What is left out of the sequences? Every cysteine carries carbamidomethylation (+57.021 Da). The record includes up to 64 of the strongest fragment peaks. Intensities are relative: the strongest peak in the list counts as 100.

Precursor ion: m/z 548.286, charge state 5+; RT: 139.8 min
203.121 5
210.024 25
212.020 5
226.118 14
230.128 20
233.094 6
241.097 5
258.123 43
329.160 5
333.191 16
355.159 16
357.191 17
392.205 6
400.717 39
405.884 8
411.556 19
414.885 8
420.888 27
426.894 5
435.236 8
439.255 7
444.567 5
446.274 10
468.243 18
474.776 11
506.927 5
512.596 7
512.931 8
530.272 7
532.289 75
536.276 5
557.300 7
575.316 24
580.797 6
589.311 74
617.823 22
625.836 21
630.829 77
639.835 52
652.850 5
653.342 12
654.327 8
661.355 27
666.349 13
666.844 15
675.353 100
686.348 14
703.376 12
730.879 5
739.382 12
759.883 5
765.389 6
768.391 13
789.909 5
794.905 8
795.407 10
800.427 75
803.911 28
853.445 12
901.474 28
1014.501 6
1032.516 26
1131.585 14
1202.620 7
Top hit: RKNRPPGAADNTAWAVMTPQELWK (prob. 0.99)
Chemical formula: C121H189N37O34S | Bonds covered: 15 of 23 | Order not fixed by the main ion series: R1-A8, W23-K24
Fragment annotation: internal PQ 226.118, internal AW-CO 230.128, internal MT 233.094, internal AW 258.123, internal AWA 329.160, y(2) 333.191, internal PQE 355.159, internal WAV 357.191, y(6)-NH3(2+) 392.205, y(6)(2+) 400.717, b(12)(3+) 426.894, b(8)(2+) 439.255, y(3) 446.274, internal PQEL 468.243, b(9)(2+) 474.776, b(14)(3+) 512.596, b(14)(3+) 13C 512.931, b(10)(2+) 532.289, b(15)(3+) 536.276, y(4) 575.316, b(11)-NH3(2+) 580.797, b(11)(2+) 589.311, b(12)-H2O(2+) 630.829, b(12)(2+) 639.835, internal PQELW 654.327, b(13)-H2O(2+) 666.349, b(13)-NH3(2+) 666.844, b(13)(2+) 675.353, y(5)-NH3 686.348, y(5) 703.376, b(14)-NH3(2+) 759.883, b(14)(2+) 768.391, b(15)-H2O(2+) 794.905, b(15)-H2O(2+) 13C 795.407, y(6) 800.427, b(15)(2+) 803.911, b(16)(2+) 853.445, y(7) 901.474, y(8)-H2O 1014.501, y(8) 1032.516, y(9) 1131.585, y(10) 1202.620

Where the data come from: The study's record names Homo sapiens and Mus musculus. The digest was prepared with trypsin. Mass spectrometer: Q Exactive.